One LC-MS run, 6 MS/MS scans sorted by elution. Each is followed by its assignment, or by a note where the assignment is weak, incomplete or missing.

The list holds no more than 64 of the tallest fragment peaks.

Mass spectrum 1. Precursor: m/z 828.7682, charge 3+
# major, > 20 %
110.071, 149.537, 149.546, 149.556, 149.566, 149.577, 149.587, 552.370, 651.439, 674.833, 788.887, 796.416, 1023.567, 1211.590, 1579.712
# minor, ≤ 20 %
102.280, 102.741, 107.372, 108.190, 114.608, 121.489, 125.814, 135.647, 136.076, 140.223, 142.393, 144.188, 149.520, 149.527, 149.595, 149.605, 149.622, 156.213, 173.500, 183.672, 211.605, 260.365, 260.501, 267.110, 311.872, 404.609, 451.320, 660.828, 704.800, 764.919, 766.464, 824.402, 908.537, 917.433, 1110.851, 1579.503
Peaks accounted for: 451.320 is y1; 552.370 is y2; 651.439 is y3; 766.464 is y4; 908.537 is y6; 1023.567 is y7; 1211.590 is b7; 674.833 is b8++; 788.887 is b10++; 824.402 is b11++; 917.433 is b13++; 110.071 is Imm-H; 136.076 is Imm-Y
Matches:
#1 NK(tmtpro)EDQYEHLDAADVTK(tmtpro) (confidence 99%)
Formula: C95[13C]14H172N24[15N]4O37
Mass error: +1.5 ppm
Explained intensity: 30%
Measured neutral mass: 2483.283 Da

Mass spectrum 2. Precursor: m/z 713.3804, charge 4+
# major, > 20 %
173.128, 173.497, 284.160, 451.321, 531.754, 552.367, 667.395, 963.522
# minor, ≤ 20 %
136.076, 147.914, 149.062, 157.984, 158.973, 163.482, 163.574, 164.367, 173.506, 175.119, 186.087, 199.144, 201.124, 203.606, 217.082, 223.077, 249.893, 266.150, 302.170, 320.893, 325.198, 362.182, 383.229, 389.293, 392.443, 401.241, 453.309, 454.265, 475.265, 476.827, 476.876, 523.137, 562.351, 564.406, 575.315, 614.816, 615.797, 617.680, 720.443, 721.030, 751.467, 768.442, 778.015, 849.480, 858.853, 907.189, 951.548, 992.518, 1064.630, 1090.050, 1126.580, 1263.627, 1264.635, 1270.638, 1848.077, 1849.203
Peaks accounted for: 451.321 is y1; 552.367 is y2; 667.395 is y3; 768.442 is y4; 1090.050 is y17++; 201.124 is b2; 302.170 is b3; 401.241 is b4; 325.198 is y3-H2O++; 614.816 is y8-H2O++; 284.160 is b3-H2O; 383.229 is b4-H2O; 173.128 is a2; 136.076 is Imm-Y
Matches:
#1 VTTVVATPGQGPDRPQEVSYTDTK(tmtpro) (confidence 90%)
Formula: C117[13C]7H201N31[15N]2O43
Mass error: +6.8 ppm
Explained intensity: 35%
Measured neutral mass: 2849.492 Da

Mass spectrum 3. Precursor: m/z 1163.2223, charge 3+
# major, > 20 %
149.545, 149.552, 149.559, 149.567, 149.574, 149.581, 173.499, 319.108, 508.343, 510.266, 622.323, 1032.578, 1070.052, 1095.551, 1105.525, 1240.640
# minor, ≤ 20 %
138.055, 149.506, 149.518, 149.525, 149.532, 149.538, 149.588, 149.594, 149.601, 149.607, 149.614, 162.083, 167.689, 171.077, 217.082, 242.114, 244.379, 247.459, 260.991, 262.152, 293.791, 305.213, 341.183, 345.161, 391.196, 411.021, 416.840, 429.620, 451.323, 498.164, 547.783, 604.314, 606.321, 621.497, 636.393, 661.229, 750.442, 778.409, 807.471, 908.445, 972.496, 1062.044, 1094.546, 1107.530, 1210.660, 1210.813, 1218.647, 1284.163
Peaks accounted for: 262.152 is y2; 391.196 is y3; 604.314 is y5; 1105.525 is y10; 622.323 is b3; 778.409 is b5; 1094.546 is b9; 305.213 is whole tag; 1095.551 is b9 iso1
Matches:
#1 (tmtpro)-MADVGTSAGISEADGAAAQTSADGSQTQNVESR via the M+1 peak (confidence 60%)
Measured neutral mass: 3486.645 Da (M+1 peak)

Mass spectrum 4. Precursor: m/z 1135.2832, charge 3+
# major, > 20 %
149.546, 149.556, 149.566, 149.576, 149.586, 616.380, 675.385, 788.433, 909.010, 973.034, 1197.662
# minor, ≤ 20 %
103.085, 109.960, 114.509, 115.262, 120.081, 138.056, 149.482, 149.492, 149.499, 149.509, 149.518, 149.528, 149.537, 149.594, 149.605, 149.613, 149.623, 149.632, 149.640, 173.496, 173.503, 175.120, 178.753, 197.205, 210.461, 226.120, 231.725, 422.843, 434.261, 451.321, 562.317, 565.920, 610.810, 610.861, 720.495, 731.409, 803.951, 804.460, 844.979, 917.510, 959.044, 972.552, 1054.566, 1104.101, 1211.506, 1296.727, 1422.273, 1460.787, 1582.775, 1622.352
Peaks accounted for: 175.120 is y1; 616.380 is y5; 731.409 is y6; 972.552 is y8; 1197.662 is y10; 1296.727 is y11; 434.261 is b1; 562.317 is b2; 610.861 is b5++; 675.385 is b6++; 788.433 is b8++; 844.979 is b9++; 909.010 is b10++; 973.034 is b11++; 1054.566 is b12++; 1104.101 is b13++; 226.120 is internal QP
Matches:
#1 (tmtpro)-EQPEK(tmtpro)EPELQQYVPQLQN(deam)NTILR (confidence 95%)
Formula: C138[13C]14H245N35[15N]4O48
Mass error: -0.1 ppm
Explained intensity: 42%
Measured neutral mass: 3402.828 Da

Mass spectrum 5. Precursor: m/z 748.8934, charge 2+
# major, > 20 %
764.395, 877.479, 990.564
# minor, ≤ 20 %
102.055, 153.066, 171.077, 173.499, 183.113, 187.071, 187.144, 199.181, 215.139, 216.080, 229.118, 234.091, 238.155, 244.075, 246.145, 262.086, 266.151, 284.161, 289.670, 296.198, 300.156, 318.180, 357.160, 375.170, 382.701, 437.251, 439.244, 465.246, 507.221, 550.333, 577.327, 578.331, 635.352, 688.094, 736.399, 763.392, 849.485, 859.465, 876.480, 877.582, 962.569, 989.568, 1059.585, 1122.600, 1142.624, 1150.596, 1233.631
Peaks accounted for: 246.145 is y2; 507.221 is y4; 465.246 is b1; 578.331 is b2; 635.352 is b3; 764.395 is b4; 877.479 is b5; 990.564 is b6; 1150.596 is b7; 229.118 is y2-NH3; 859.465 is b5-H2O; 1233.631 is b8-H2O; 437.251 is a1; 550.333 is a2; 736.399 is a4; 849.485 is a5; 962.569 is a6; 1122.600 is a7; 187.071 is internal GE; 187.144 is internal TL-CO; 215.139 is internal TL; 234.091 is internal C(cam)T-CO; 244.075 is internal C(cam)T-H2O; 262.086 is internal C(cam)T; 300.156 is internal LGE; 357.160 is internal IC(cam)T-H2O; 375.170 is internal IC(cam)T; 102.055 is Imm-E
Matches:
#1 (tmtpro)-C(cam)LGELIC(cam)TLN (confidence 99%)
Formula: C57[13C]7H110N14[15N]2O20S2
Mass error: +1.5 ppm
Explained intensity: 81%
Measured neutral mass: 1495.772 Da

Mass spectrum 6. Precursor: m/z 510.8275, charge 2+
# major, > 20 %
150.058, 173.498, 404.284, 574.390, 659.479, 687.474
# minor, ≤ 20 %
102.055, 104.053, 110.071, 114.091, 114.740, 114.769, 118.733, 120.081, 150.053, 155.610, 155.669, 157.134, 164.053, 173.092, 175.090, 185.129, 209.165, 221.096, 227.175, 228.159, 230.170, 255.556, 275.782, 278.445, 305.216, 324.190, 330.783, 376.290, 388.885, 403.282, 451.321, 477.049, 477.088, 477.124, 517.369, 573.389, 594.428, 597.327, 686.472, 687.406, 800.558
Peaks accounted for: 150.058 is y1; 221.096 is y2; 404.284 is b1; 517.369 is b2; 574.390 is b3; 687.474 is b4; 800.558 is b5; 376.290 is a1; 659.479 is a4; 157.134 is internal LA-CO; 185.129 is internal LA; 227.175 is internal IL; 104.053 is Imm-M; 305.216 is whole tag
Matches:
#1 (tmtpro)-VLGILAM (confidence 99%)
Formula: C41[13C]7H86N8[15N]2O11S
Mass error: +3.0 ppm
Explained intensity: 74%
Measured neutral mass: 1019.640 Da

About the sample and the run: Sample source (organism): Mus musculus. Cleavage enzyme: trypsin. Instrument = Orbitrap Fusion; fragmentation = HCD.